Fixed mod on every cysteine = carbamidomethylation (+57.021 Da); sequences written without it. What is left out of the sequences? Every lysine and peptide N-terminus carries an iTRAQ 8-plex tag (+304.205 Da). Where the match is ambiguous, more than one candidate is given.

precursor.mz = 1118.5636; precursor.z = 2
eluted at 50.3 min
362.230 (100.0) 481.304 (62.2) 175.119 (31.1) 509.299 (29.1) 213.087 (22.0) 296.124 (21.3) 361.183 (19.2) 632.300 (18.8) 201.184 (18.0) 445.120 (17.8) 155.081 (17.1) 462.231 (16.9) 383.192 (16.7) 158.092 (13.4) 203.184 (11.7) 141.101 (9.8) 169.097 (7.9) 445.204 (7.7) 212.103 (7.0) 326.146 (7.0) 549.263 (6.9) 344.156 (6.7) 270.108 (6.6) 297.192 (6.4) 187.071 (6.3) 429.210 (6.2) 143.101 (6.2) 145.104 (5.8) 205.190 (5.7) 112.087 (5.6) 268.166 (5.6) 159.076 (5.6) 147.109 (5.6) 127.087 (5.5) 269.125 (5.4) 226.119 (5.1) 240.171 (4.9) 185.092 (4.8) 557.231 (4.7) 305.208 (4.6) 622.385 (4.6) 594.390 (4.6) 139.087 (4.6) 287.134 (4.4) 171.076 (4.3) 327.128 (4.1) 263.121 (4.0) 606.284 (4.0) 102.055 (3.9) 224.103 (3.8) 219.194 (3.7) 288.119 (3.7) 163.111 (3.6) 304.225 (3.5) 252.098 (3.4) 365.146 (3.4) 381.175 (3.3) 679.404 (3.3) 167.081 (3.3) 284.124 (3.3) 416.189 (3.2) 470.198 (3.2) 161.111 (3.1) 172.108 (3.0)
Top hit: GFIGPGIDVPAPDM[+15.9949]STGER
Assignment confidence: fairly confident, 90%
Modified residues: oxidation on M14
Calculated monoisotopic mass: 2235.1148 Da
Mass error: -1.0 ppm
Share of listed intensity explained: 71%
Bond coverage: 8 of 18
Residues whose order the peaks leave open: P5-M14, G17-E18
Identified fragments:
m/z 175.119: y1 +R
m/z 361.183: y3 +GE
m/z 462.231: y4 +T
m/z 549.263: y5 +S
m/z 362.230: b1 +G
m/z 509.299: b2 +F
m/z 622.385: b3 +I
m/z 679.404: b4 +G
m/z 158.092: y1-NH3
m/z 287.134: y2-NH3
m/z 344.156: y3-NH3
m/z 445.204: y4-NH3
m/z 632.300: y6-CH4SO
m/z 481.304: a2
m/z 594.390: a3
m/z 127.087: internal GP-CO
m/z 141.101: internal PA-CO
m/z 155.081: internal GP
m/z 159.076: internal TG
m/z 169.097: internal PA
m/z 185.092: internal PD-CO
m/z 187.071: internal GE
m/z 212.103: internal GPG
m/z 213.087: internal PD
m/z 268.166: internal IGP
m/z 270.108: internal TGE-H2O
m/z 284.124: internal APD
m/z 288.119: internal TGE
m/z 381.175: internal PAPD
m/z 383.192: internal PGID
m/z 102.055: immonium E
m/z 112.087: immonium R-NH3
m/z 305.208: intact tag

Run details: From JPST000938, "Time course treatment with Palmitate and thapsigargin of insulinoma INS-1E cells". The sample was obtained from Rattus rattus. Sample details: material: INS-1E insulinoma cells; strain: INS-1E. The enzyme used for digestion was trypsin. Instrument: LTQ Orbitrap Velos; fragmentation: HCD.